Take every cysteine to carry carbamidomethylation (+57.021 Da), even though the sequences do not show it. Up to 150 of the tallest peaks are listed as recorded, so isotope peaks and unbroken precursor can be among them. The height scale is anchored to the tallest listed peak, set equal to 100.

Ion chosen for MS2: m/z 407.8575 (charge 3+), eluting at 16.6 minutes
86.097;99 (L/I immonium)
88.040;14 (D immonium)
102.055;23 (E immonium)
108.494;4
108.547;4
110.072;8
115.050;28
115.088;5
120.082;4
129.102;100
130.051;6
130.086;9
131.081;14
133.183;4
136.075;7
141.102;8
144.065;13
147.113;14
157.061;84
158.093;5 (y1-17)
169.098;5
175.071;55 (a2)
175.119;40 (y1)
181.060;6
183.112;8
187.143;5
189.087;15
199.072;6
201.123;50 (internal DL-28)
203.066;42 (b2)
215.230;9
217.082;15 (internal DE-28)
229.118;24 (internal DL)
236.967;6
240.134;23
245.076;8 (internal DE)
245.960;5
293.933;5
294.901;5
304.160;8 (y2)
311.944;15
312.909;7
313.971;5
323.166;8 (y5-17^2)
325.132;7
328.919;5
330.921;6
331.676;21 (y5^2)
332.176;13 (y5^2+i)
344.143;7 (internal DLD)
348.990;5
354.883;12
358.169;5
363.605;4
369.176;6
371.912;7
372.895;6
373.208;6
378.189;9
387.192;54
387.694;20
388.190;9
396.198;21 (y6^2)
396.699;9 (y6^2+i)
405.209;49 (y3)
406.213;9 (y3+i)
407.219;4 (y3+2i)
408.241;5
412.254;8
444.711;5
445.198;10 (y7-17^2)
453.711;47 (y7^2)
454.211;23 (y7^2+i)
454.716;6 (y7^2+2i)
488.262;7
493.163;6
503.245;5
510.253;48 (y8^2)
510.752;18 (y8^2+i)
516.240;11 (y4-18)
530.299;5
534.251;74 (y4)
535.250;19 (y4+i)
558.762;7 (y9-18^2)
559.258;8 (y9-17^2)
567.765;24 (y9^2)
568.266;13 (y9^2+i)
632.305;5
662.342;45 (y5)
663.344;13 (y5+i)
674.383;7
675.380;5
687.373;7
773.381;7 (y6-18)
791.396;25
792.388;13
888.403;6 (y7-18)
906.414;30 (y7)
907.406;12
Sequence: SDLDEKETER
Confidence: confident
Close rivals: none
Formula: C48H80N14O23; Mass error: -1.1 ppm; Share of listed intensity explained: 57%; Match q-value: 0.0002; Species: Homo sapiens; Residues whose order the peaks leave open: none

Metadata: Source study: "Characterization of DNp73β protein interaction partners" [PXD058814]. Species of origin: Homo sapiens. Sample details: strain: Saos-2; material: cells; extract: co-immunoprecipitate. The digestion used trypsin. The measurements used Q Exactive HF as the mass spectrometer and HCD for fragmentation.